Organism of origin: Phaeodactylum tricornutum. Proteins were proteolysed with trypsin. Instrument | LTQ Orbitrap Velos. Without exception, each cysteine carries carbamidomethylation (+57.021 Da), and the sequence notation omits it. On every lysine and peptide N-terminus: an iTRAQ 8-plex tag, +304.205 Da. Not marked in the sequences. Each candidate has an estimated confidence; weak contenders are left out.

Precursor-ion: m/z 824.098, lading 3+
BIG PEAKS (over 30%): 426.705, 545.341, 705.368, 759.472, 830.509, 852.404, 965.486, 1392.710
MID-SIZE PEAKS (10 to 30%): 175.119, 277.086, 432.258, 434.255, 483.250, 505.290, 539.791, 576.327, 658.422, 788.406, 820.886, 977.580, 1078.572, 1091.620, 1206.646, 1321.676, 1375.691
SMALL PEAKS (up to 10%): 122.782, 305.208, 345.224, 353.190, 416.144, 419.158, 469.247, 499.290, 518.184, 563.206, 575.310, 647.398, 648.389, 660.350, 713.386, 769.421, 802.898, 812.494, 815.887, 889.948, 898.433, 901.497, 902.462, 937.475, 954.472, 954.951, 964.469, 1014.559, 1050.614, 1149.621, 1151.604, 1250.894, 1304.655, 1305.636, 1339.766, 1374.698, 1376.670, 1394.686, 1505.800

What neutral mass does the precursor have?
The value is 2469.272 Da, the product of (m/z − 1.00728) and 3.

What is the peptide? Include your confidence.
1. EAAEM[+15.9949]ILADDNFATIISAVR (confident, 99%)

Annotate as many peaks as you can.
y1 at 175.119 | internal EM[+15.9949] at 277.086 | y3 at 345.224 | internal ADDN at 416.144 | internal AAEM[+15.9949] at 419.158 | y4 at 432.258 | b1 at 434.255 | b2 at 505.290 | y5 at 545.341 | b3 at 576.327 | y6 at 658.422 | b4 at 705.368 | y7 at 759.472 | b5-CH4SO at 788.406 | y8-H2O at 812.494 | y8 at 830.509 | b5 at 852.404 | b6-CH4SO at 901.497 | b6 at 965.486 | y9 at 977.580 | b7 at 1078.572 | y10 at 1091.620 | b8 at 1149.621 | y11 at 1206.646 | y12-NH3 at 1304.655 | y12 at 1321.676 | y13-H2O at 1374.698 | y13-NH3 at 1375.691 | y13 at 1392.710 | y14 at 1505.800

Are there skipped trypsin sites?
No missed sites.

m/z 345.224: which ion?
Ion y3 is the peak at m/z 345.224: the last 3 residues (AVR), charge 1+.

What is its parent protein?
Cation-transporting P-type ATPase N-terminal domain-containing protein (PHATRDRAFT_23629, B7GCD8), residues 706 to 725.

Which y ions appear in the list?
y1, y3, y4, y5, y6, y7, y8, y9, y10, y11, y12, y13 and y14.